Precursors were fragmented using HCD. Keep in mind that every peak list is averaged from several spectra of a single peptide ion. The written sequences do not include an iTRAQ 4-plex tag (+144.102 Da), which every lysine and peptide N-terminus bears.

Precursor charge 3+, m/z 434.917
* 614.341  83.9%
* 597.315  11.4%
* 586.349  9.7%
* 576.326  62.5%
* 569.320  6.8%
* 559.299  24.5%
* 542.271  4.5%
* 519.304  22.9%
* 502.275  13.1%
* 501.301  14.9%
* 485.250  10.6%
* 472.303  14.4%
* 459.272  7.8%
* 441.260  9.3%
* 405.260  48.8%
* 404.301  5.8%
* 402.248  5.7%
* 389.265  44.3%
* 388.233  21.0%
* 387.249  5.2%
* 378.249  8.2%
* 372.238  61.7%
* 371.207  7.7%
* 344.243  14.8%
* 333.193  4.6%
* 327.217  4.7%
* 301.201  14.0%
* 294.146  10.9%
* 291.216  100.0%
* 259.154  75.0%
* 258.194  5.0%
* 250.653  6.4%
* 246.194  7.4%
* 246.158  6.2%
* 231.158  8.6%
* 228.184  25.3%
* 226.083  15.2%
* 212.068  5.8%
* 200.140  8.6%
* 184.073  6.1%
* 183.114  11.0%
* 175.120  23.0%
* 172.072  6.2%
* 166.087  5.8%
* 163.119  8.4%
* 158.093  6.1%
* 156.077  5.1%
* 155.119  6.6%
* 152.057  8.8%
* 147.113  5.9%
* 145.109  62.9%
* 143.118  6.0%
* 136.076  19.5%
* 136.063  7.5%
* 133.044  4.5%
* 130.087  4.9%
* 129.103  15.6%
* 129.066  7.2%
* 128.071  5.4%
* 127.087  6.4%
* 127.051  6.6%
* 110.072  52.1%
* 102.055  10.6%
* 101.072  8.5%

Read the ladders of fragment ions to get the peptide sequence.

Neutral precursor mass: 1301.729 Da, from m/z 434.917 at charge 3+.

y ions read from the C-terminal end; the starting point is water plus a proton (19.018):
y1 291.216: +272.198 = K(+144.10)
y2 405.260: +114.044 = N
y3 519.304: +114.044 = N
y4 576.326: +57.022 = G
The whole peptide (MH+) lies 726.41 above the last y ion, matching an unresolved gap

b series, N-terminal end first, starting from the mass of a proton (1.007):
b1 259.154: +258.147 = N with the terminal +144.10
b2 372.238: +113.084 = L/I
b4 614.341: +242.103 = a gap consistent with N + Q

b 614.341 plus y 576.326 differs from the neutral mass plus two protons by 113.08 = L/I

These steps get as far as NL(242.103 Da)LGNNK, leaving the gaps open. L stands for leucine or isoleucine, which have the same mass.

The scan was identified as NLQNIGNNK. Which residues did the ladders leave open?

The gap of 242.103 is QN, calculated 242.102.
Total: 1301.730 Da calculated, 1301.729 Da from the precursor.

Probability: 99%
Labelled peaks:
291.22,y1
405.26,y2
519.30,y3
576.33,y4
259.15,b1
372.24,b2
614.34,b4
387.25,y2-H2O
388.23,y2-NH3
501.30,y3-H2O
502.28,y3-NH3
559.30,y4-NH3
597.32,b4-NH3
231.16,a1
344.24,a2
472.30,a3
586.35,a4
172.07,int(GN)
101.07,immonium Q
145.11,intact tag